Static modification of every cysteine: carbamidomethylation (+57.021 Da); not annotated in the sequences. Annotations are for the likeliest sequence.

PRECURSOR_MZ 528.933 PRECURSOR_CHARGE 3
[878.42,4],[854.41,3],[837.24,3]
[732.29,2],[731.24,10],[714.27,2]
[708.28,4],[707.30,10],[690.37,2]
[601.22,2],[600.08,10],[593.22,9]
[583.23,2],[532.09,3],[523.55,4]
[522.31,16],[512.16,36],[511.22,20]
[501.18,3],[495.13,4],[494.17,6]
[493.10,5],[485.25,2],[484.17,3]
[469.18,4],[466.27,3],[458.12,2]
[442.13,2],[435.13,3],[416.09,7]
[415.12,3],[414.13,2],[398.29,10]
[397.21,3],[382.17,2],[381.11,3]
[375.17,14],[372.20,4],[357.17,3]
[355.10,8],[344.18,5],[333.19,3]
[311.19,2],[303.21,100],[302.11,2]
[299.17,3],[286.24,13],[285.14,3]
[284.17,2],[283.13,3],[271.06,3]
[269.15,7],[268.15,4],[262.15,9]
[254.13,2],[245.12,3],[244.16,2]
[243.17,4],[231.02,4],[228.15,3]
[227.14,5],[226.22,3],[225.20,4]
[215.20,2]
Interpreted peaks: 262.15 -> y2; 375.17 -> y3; 522.31 -> y4; 593.22 -> y5; 707.30 -> y6; 854.41 -> y7; 600.08 -> b5; 731.24 -> b6; 878.42 -> b7; 601.22 -> b5 isotope; 708.28 -> y6 isotope; 732.29 -> b6 isotope
Proposed sequence: KIENDMFNAFLSR
Reliability: 0.99
Modified residues: none | Monoisotopic mass: 1583.7766 Da | Share of listed intensity explained: 22% | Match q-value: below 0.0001 | Precursor neutral mass: 1583.777 Da

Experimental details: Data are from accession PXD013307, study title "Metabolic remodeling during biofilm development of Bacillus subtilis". Sample origin: Bacillus subtilis subsp. subtilis NCIB 3610 = ATCC 6051 = DSM 10. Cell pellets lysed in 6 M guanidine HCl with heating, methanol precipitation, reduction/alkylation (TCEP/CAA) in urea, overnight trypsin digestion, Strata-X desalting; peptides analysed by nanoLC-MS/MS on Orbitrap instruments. The sample: strain: NCIB 3610; material: pellicle biofilm cells; time: 28 h. Proteins were digested with trypsin. Fragmentation type: HCD. MS2 resolution: low (0.5 m/z tolerance).